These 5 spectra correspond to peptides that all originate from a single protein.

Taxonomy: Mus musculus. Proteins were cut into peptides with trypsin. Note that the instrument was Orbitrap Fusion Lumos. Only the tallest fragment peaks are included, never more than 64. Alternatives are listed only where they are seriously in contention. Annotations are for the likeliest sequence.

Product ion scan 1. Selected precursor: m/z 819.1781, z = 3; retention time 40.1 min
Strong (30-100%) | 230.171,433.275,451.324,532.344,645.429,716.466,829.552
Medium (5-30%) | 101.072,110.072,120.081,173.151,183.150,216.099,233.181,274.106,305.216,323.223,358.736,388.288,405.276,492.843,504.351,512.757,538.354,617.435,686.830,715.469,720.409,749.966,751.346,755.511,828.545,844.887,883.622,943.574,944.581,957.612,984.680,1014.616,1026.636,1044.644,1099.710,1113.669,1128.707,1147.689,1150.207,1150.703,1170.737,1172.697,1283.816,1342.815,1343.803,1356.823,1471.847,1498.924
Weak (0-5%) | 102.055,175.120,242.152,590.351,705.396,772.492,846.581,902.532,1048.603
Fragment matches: y1 at 451.324, y2 at 883.622, y3 at 984.680, y3^2 at 492.843, y4 at 1099.710, y5 at 1170.737, y6 at 1283.816, y8 at 1498.924, y8^2 at 749.966, b1 at 433.275, b2 at 532.344, b3 at 645.429, b4 at 716.466, b5 at 829.552, b6 at 957.612, b7 at 1044.644, b8 at 1172.697, b10 at 1356.823, b11 at 1471.847, b7-18 at 1026.636, a1 at 405.276, a2 at 504.351, a3 at 617.435, int. QS at 216.099, int. LQ at 242.152, Q immonium at 101.072, whole tag at 305.216
Rank 1: (tmtpro)-QVLALQSQLADTK(tmtpro)K(tmtpro)
ID confidence: 99%

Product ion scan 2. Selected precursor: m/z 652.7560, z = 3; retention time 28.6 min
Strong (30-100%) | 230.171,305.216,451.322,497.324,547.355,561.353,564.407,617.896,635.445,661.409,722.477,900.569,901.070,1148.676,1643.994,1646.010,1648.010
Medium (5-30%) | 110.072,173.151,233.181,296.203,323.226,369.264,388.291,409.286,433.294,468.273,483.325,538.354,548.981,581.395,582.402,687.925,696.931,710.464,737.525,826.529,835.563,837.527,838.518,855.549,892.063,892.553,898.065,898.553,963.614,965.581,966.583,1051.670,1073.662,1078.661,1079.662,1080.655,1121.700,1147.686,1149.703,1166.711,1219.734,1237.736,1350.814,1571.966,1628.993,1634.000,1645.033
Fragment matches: y1 at 451.322, y2 at 564.407, y3 at 635.445, y4 at 722.477, y5 at 835.563, y6 at 963.614, y8 at 1219.734, b1 at 737.525, b1^2 at 369.264, b2^2 at 433.294, b3^2 at 497.324, b4 at 1121.700, b4^2 at 561.353, b5^2 at 617.896, b6^2 at 661.409, b7^2 at 696.931, y7-18 at 1073.662, b7-18^2 at 687.925, whole tag at 305.216
Rank 1: (tmtpro)-K(tmtpro)QQQLSALK(tmtpro)
ID confidence: 99%

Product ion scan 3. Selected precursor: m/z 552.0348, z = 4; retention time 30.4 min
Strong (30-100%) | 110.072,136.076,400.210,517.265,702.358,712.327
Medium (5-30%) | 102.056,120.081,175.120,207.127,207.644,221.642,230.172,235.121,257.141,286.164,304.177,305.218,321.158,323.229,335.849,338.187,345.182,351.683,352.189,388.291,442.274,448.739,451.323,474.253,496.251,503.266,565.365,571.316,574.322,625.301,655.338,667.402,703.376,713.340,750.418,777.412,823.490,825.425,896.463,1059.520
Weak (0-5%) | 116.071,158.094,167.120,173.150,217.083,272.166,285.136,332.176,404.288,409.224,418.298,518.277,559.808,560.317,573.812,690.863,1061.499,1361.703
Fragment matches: y1 at 175.120, y2 at 338.187, y3 at 409.224, y4 at 496.251, y5 at 625.301, y6 at 712.327, y7 at 825.425, y9 at 1059.520, b1 at 442.274, b1^2 at 221.642, b2 at 571.316, b2^2 at 286.164, b3 at 702.358, b3^2 at 351.683, b4^2 at 400.210, b5 at 896.463, b5^2 at 448.739, b6^2 at 517.265, b6^3 at 345.182, b7^2 at 573.812, b8^2 at 655.338, b9^2 at 690.863, y1-17 at 158.094, y2-17 at 321.158, int. PH-28 at 207.127, int. SE at 217.083, int. PH at 235.121, int. PPH at 332.176, E immonium at 102.056, H immonium at 110.072, Y immonium at 136.076, whole tag at 305.218
Rank 1: (tmtpro)-HEMPPHIYAISESAYR
ID confidence: 99%

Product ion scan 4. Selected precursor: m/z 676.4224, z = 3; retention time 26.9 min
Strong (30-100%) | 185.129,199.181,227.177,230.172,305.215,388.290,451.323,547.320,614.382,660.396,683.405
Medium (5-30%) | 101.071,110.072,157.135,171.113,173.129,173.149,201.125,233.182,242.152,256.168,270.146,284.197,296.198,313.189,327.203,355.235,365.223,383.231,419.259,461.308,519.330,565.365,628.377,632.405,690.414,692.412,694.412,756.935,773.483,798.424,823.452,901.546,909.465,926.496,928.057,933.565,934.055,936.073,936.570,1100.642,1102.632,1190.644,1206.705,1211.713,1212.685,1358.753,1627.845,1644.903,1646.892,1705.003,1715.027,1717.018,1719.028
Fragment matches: y1 at 451.323, b1 at 419.259, b2 at 547.320, b3 at 660.396, b4 at 773.483, b5 at 901.546, a2 at 519.330, a3 at 632.405, Q immonium at 101.071, whole tag at 305.215
Rank 1: (tmtpro)-NQILQNEK(tmtpro)K(tmtpro)
ID confidence: 99%

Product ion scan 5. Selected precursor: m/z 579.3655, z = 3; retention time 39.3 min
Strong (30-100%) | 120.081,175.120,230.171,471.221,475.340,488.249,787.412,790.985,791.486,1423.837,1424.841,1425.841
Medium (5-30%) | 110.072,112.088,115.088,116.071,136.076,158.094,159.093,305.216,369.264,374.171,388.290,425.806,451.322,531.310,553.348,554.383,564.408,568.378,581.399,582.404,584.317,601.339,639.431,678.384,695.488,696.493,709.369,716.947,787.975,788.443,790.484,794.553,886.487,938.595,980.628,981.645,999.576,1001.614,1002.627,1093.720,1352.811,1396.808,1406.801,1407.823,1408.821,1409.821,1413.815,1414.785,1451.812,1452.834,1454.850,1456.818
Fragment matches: y1 at 175.120, y4 at 488.249, y5 at 601.339, y6 at 787.412, y7 at 886.487, y8 at 999.576, b1^2 at 369.264, b2^2 at 425.806, b3^2 at 475.340, b4^2 at 568.378, y1-17 at 158.094, y3-17 at 374.171, y4-17 at 471.221, R-17 immonium at 112.088, W immonium at 159.093, whole tag at 305.216
Rank 1: (tmtpro)-K(tmtpro)LVWIPSER
ID confidence: 99%

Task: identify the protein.
Myosin-10 (Myh10, Q61879).